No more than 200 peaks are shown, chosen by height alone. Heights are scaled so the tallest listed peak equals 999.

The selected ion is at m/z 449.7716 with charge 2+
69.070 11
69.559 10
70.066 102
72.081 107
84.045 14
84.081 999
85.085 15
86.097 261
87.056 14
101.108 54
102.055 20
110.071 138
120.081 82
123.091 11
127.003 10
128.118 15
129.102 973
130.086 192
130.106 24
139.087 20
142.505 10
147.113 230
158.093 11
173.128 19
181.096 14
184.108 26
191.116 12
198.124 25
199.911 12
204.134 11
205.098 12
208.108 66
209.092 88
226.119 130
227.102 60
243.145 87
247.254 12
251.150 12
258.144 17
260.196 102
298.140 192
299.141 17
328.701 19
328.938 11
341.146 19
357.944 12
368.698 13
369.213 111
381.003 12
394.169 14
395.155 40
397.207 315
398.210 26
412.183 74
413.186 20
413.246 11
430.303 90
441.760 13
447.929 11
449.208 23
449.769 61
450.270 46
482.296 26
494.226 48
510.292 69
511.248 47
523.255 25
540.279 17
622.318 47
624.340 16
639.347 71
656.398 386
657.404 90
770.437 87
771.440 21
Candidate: KNPEAVIK
How sure: near certain
Competing matches: none found
Modified residues: none
Chemical formula: C40H71N11O12
Monoisotopic mass: 897.5284 Da
Precursor mass error: +0.3 ppm
Bond coverage: 6 of 7
Neutral mass: 897.529 Da
Peak annotations:
147.113	y1
260.196	y2
430.303	y4
656.398	y6
328.701	y6++
770.437	y7
243.145	b2
540.279	b5
639.347	b6
129.102	y1-H2O
130.086	y1-NH3
226.119	b2-NH3
523.255	b5-NH3
622.318	b6-NH3
101.108	a1
449.769	parent++
298.140	int PEA
341.146	int NPE
397.207	int PEAV
412.183	int NPEA
510.292	int PEAVI
70.066	immonium P
72.081	immonium V
84.045	immonium E-H2O
84.081	immonium K-NH3
86.097	immonium L/I
87.056	immonium N
102.055	immonium E
85.085	immonium K-NH3 M+1
130.106	y1-H2O M+1
299.141	int PEA M+1
398.210	int PEAV M+1
413.186	int NPEA M+1
450.270	parent++ M+1
657.404	y6 M+1
771.440	y7 M+1

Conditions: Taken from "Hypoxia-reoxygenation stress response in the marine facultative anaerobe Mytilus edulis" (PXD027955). Source organism: Mytilus edulis. Enzyme used for proteolysis: trypsin. The instrument in this experiment was Q Exactive.